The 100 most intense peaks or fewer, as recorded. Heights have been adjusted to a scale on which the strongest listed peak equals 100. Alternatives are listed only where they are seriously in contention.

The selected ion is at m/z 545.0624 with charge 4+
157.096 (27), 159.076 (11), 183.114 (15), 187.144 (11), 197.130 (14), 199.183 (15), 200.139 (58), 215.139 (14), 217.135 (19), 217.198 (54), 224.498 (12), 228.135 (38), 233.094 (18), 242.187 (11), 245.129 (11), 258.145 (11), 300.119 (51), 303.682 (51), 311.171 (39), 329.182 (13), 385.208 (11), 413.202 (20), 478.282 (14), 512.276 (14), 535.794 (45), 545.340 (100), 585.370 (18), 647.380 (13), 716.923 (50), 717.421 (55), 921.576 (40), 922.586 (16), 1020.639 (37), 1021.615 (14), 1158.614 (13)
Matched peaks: 921.576: y7+, 1020.639: y8+, 716.923: y12++, 478.282: y12+++, 228.135: b2+, 329.182: b3+, 311.171: b3-H2O+, 200.139: a2+, 300.119: int(PSD), 413.202: int(PSDL), 717.421: y12++ isotope, 922.586: y7+ isotope
Best match: NLTMLTAPSDLVYKEILKK (prob. 0.90)
Formula: C99H169N23O29S | Error: +1.3 ppm | Explained intensity: 45% | Protein: histidine kinase (mbrD, Q8VUG9) | Position in protein: 77-95 | Protein's organism: Streptococcus mutans | Observed mass: 2176.220 Da

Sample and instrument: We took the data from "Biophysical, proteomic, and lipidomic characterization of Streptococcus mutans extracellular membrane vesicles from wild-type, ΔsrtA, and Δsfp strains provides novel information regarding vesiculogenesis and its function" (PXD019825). The sample was taken from Streptococcus mutans serotype C. Recorded for this sample: material: cytoplasmic membrane; medium: Terleckyj defined medium; genotype: wild type. enzyme=trypsin. Recorded on Q Exactive HF.